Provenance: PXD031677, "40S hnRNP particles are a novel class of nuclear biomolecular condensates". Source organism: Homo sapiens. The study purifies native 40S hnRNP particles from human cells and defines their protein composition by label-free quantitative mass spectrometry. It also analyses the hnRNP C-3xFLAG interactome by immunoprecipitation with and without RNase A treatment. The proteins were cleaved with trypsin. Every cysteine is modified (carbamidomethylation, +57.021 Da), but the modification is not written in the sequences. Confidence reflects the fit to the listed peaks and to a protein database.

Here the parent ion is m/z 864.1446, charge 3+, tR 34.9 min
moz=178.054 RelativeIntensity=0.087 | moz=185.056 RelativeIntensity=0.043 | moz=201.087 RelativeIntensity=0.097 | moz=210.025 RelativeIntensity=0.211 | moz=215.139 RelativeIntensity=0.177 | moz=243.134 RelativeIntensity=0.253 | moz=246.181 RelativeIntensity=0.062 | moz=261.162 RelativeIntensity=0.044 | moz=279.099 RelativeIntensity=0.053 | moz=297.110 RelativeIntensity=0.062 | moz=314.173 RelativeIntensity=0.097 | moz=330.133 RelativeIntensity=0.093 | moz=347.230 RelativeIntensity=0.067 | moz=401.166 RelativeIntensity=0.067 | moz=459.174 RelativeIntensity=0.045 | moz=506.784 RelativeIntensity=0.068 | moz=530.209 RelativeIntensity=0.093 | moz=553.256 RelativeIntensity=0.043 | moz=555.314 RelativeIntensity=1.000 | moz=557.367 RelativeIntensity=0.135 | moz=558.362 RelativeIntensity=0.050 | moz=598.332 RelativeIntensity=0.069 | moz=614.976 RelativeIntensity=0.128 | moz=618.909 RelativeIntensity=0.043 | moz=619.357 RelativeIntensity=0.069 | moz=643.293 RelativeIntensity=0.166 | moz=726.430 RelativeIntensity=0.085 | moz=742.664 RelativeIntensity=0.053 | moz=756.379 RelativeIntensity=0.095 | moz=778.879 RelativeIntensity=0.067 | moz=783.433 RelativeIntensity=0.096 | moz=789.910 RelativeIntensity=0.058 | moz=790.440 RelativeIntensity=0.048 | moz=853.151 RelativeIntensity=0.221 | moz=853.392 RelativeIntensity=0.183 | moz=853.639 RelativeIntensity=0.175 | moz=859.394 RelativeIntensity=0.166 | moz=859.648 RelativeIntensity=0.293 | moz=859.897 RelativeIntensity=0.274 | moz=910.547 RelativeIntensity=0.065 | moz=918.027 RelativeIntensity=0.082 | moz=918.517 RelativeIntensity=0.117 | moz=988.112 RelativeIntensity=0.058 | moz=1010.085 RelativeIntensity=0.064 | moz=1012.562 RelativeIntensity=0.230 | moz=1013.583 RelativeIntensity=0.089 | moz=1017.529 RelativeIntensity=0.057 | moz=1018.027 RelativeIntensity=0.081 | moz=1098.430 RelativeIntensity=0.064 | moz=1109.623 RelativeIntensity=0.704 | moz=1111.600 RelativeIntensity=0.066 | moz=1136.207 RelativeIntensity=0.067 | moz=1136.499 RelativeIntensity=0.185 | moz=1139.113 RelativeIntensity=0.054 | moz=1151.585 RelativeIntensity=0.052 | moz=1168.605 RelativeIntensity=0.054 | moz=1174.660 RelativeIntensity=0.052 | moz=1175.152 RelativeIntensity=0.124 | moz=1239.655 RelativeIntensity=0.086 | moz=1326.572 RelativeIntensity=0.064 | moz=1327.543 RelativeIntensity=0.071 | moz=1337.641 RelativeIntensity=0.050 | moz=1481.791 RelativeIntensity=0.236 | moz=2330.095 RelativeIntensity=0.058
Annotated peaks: 246.181 (y2), 347.230 (y3), 557.367 (y5), 1012.562 (y10), 506.784 (y10(2+)), 1109.623 (y11), 555.314 (y11(2+)), 619.357 (y12(2+)), 918.027 (y18(2+)), 1010.085 (y20(2+)), 1139.113 (y22(2+)), 1174.660 (y23(2+)), 783.433 (y23(3+)), 243.134 (b2), 314.173 (b3), 643.293 (b6), 756.379 (b7), 1168.605 (b11), 1481.791 (b14), 1017.529 (b20(2+)), 1151.585 (b11-NH3), 215.139 (a2), 201.087 (int EA), 401.166 (int AEEA), 459.174 (int EAEE), 1018.027 (b20(2+) 13C), 1175.152 (y23(2+) 13C)
Possible identities:
* IEAEEAIKGLNGQKPPGATEPITVK (confidence 99%)
PTMs: none
Share of listed intensity explained: 54%
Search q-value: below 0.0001
Taxon: Homo sapiens
Neutral mass: 2589.412 Da
Order not shown by the fragments: I1-E2, K8-N11, G12-Q13, P16-E20, P21-I22, V24-K25